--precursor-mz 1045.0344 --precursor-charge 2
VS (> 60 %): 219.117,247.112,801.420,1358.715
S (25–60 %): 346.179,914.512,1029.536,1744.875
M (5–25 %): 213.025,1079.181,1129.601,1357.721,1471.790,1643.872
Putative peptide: M(ox)VVTGDITQVDLPQGSSGLR
Assignment confidence: high
Molecular formula: C87H149N25O32S | Error: +1.0 ppm | Backbone bonds with an ion: 7 of 19 | Neutral mass: 2088.054 Da
Matched peaks: a2 219.117 | b2 247.112 | b3 346.179 | y8 801.420 | y9 914.512 | y10 1029.536 | y13 1357.721 | b17 1744.875

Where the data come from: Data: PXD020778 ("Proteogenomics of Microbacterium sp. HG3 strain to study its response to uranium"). Derived from Microbacterium sp. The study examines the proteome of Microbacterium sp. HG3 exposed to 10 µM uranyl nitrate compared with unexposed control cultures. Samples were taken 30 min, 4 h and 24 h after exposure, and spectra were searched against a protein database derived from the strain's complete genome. The sample: strain: HG3. Proteins were subjected to digestion with trypsin. The peptides were measured on Q Exactive HF.